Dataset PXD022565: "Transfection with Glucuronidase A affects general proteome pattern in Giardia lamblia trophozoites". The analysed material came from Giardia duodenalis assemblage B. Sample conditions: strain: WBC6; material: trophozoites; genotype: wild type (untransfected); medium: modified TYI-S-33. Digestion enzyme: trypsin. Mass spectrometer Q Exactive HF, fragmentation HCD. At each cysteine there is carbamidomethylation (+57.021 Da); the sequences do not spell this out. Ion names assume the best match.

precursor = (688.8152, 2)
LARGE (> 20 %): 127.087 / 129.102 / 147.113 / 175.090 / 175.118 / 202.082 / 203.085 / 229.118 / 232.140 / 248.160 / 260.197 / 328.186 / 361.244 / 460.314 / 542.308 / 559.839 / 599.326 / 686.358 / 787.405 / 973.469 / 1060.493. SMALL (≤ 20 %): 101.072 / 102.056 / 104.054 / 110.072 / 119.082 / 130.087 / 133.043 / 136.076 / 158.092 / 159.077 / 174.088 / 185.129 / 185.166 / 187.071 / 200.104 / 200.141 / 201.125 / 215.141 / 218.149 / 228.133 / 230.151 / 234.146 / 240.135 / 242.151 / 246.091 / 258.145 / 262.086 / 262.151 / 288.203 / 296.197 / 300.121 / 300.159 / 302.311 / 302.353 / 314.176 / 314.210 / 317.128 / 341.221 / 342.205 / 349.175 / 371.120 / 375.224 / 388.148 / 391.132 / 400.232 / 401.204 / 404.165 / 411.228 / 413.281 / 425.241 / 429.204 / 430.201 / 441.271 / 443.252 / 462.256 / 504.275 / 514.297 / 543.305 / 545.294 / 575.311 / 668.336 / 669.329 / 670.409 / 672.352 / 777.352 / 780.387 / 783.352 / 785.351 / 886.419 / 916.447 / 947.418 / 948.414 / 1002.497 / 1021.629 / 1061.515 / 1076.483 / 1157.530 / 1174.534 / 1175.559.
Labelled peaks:
102.056 E immonium
104.054 M immonium
158.092 y1-NH3
175.090 a2
175.118 y1
203.085 b2
232.140 y2
317.128 b3
388.148 int. NSGE
404.165 b4
542.308 y5
599.326 y6
669.329 y7-NH3
686.358 y7
787.405 y8
916.447 y9
973.469 y10
1060.493 y11
1157.530 y12-NH3
1174.534 y12
Likeliest peptide: AMNSGETSGPNVGR (99%)
PTMs: none | Calculated mass: 1375.6150 Da | Mass error: +0.6 ppm | Intensity explained: 28% | Bonds covered: 10 of 13 | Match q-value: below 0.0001 | Measured neutral mass: 1375.616 Da | Stretches of unproven order: A1-M2, P10-V12